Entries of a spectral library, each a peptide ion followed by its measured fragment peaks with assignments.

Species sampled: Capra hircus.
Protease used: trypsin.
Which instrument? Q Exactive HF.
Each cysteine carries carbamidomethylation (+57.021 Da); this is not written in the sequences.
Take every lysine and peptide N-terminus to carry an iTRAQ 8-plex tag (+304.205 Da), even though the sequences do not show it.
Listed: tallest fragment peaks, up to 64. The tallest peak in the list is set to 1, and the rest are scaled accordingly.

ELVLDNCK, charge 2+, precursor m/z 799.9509
129.102(0.038)
133.043(0.064) [imm C(cam)]
139.087(0.105)
141.091(0.134)
141.104(0.083)
143.102(0.122)
145.101(0.192)
147.077(0.045)
147.109(0.218)
149.117(0.122)
157.097(0.083)
159.104(0.070)
163.111(0.143)
165.118(0.058)
171.077(0.043)
187.127(0.044)
188.110(0.081)
191.106(0.211)
201.181(0.631)
203.184(0.336)
205.190(0.287)
219.192(0.321)
221.194(0.170)
223.201(0.107)
227.433(0.041)
233.132(0.043)
234.110(0.056)
305.210(0.118) [tag ion]
329.155(0.047)
330.184(0.039)
331.161(0.048)
362.229(0.054)
406.255(0.071) [a1]
434.252(1.000) [b1]
451.315(0.126) [y1]
481.307(0.075)
509.297(0.100)
519.341(0.136) [a2]
529.327(0.038) [b2-H2O]
547.336(0.634) [b2]
611.348(0.086) [y2]
618.409(0.154) [a3]
646.405(0.480) [b3]
649.293(0.047)
725.390(0.192) [y3]
758.301(0.052)
759.490(0.133) [b4]
840.414(0.115) [y4]
871.385(0.044)
874.521(0.212) [b5]
938.445(0.041)
953.501(0.123) [y5]
988.561(0.082) [b6]
991.474(0.037)
1052.567(0.052) [y6]
1148.535(0.053)
1165.630(0.075)
1166.532(0.084)
1276.641(0.048)
1277.664(0.038)
1293.608(0.040)
1294.655(0.282)
1380.635(0.073)
1456.726(0.082)
Confidence in the match: almost certain

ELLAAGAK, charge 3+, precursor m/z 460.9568
101.071(0.124) [internal-AG-CO]
102.055(0.022) [imm E]
110.071(0.084)
112.076(0.025)
129.066(0.118) [internal-AG]
129.102(0.034)
130.086(0.027)
136.076(0.030)
139.087(0.067)
141.092(0.139)
141.101(0.023)
143.082(0.087) [internal-AA]
143.107(0.043)
145.100(0.083)
147.109(0.210)
149.117(0.078)
153.107(0.143)
155.081(0.029)
157.097(0.036)
157.133(0.022) [internal-LA-CO]
159.104(0.068)
163.098(0.025)
163.111(0.034)
175.119(0.047)
181.619(0.036)
185.128(0.025) [internal-LA]
187.127(0.027)
200.103(0.055) [internal-AAG]
201.183(0.221)
203.184(0.283)
205.190(0.153)
213.115(0.025)
215.121(0.028)
219.193(0.162)
221.194(0.216)
223.201(0.097)
261.680(0.037) [y2^2+]
274.172(0.021)
288.204(0.027)
305.209(0.139) [tag ion]
323.221(0.031)
330.710(0.048)
338.206(0.026)
362.228(0.023)
406.253(0.048) [a1]
433.247(0.023)
433.310(0.113)
434.250(0.847) [b1]
450.312(0.027)
451.313(0.449) [y1]
501.326(0.027)
519.338(0.141) [a2]
522.350(0.105) [y2]
529.326(0.037) [b2-H2O]
546.334(0.048)
547.335(1.000) [b2]
579.372(0.249) [y3]
632.422(0.100) [a3]
633.415(0.029)
650.409(0.096) [y4]
660.419(0.471) [b3]
721.443(0.047) [y5]
731.455(0.228) [b4]
780.493(0.080)
Confidence in the match: almost certain

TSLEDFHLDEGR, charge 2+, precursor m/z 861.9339
110.071(0.737) [imm H]
112.087(0.079) [imm R-NH3]
125.736(0.068)
129.785(0.061)
140.540(0.075)
143.105(0.068)
145.101(0.073)
145.178(0.062)
147.109(0.179)
149.117(0.072)
158.092(0.136) [y1-NH3]
163.111(0.079)
175.119(0.369) [y1]
189.147(0.063)
199.778(0.057)
200.625(0.058)
201.183(0.409)
203.183(0.292)
205.191(0.192)
215.115(0.096) [y2-NH3]
219.191(0.119)
221.195(0.108)
227.418(0.169)
232.140(0.452) [y2]
285.135(0.145) [internal-FH]
305.212(0.093) [tag ion]
358.161(0.075) [internal-LED]
361.183(1.000) [y3]
362.230(0.139)
366.177(0.084) [internal-HLD]
388.246(0.224)
406.260(0.146) [b1]
475.282(0.124) [b2-H2O]
476.210(0.194) [y4]
493.288(0.080) [b2]
495.230(0.081)
513.242(0.099) [internal-DFHL]
589.295(0.176) [y5]
606.371(0.065) [b3]
642.293(0.093)
726.356(0.201) [y6]
735.421(0.108) [b4]
802.367(0.074)
823.130(0.075)
832.434(0.117) [b5-H2O]
850.440(0.307) [b5]
852.922(0.120) [parent-H2O^2+]
873.420(0.978) [y7]
969.528(0.091)
988.454(0.232) [y8]
994.052(0.070)
997.515(0.148) [b6]
1058.486(0.100)
1117.497(0.211) [y9]
1230.540(0.077)
1299.551(0.072)
1317.609(0.282) [y11]
1374.658(0.073)
1418.655(0.612)
1419.635(0.117)
1576.792(0.073)
Confidence in the match: almost certain

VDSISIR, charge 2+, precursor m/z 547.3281
101.071(0.107)
102.055(0.071)
110.071(0.527)
112.087(0.133) [imm R-NH3]
127.087(0.078)
133.043(0.091)
136.076(0.106)
139.087(0.077)
141.092(0.205)
143.107(0.097)
145.100(0.235)
147.109(0.292)
149.117(0.063)
153.109(0.130)
158.093(0.347) [y1-NH3]
159.105(0.153)
163.111(0.101)
165.118(0.063)
173.129(0.263)
175.119(1.000) [y1]
177.102(0.074)
185.166(0.106)
201.123(0.145)
201.183(0.371)
203.184(0.339)
205.190(0.140)
219.193(0.186)
221.194(0.128)
223.201(0.062)
249.124(0.119)
271.178(0.115) [y2-NH3]
277.118(0.064)
288.204(0.075) [y2]
302.137(0.073)
304.225(0.074)
305.210(0.214) [tag ion]
323.220(0.111)
345.156(0.093)
358.209(0.130) [y3-NH3]
375.235(0.180) [y3]
404.277(0.419) [b1]
418.293(0.219)
434.252(0.097)
440.279(0.065)
451.315(0.099)
519.303(0.270) [b2]
557.340(0.067) [y5-H2O]
575.352(0.728) [y5]
588.322(0.078) [b3-H2O]
606.339(0.249) [b3]
676.347(0.070)
690.376(0.303) [y6]
719.416(0.075) [b4]
788.428(0.120)
789.444(0.674)
806.449(0.073) [b5]
817.365(0.065)
873.470(0.089)
875.466(0.062)
929.528(0.098)
933.534(0.072)
947.543(0.296)
951.548(0.234)
953.559(0.104)
Confidence in the match: almost certain

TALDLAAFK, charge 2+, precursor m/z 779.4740
102.055(0.081)
110.071(0.349)
130.087(0.091)
136.076(0.122)
139.087(0.181)
141.093(0.225)
141.104(0.175)
143.106(0.113)
145.100(0.353)
147.109(0.522)
149.117(0.179)
157.098(0.100)
159.105(0.236)
163.112(0.222)
164.119(0.456)
169.134(0.071)
175.119(0.186)
190.151(0.072)
192.114(0.088)
201.183(1.000)
202.183(0.081)
203.183(0.664)
205.190(0.280)
215.121(0.075)
219.193(0.558)
221.195(0.310)
223.202(0.180)
227.433(0.141)
228.127(0.101)
229.116(0.074)
249.135(0.133)
305.209(0.271) [tag ion]
323.220(0.080)
350.183(0.074)
362.231(0.190)
371.195(0.075)
380.201(0.099)
388.246(0.419)
406.257(0.466) [b1]
434.251(0.562)
449.299(0.149) [a2]
451.315(0.598) [y1]
459.289(0.104) [b2-H2O]
477.295(0.394) [b2]
488.294(0.074)
519.333(0.128)
553.328(0.161)
581.320(0.427)
590.379(0.258) [b3]
598.386(0.273) [y2]
661.395(0.082)
669.419(0.195) [y3]
678.373(0.129)
687.393(0.107) [b4-H2O]
705.404(0.746) [b4]
706.432(0.103)
740.468(0.113) [y4]
818.494(0.333) [b5]
853.536(0.116) [y5]
889.524(0.307) [b6]
960.566(0.271) [b7]
968.573(0.106) [y6]
1017.587(0.097)
1253.742(0.235)
Confidence in the match: almost certain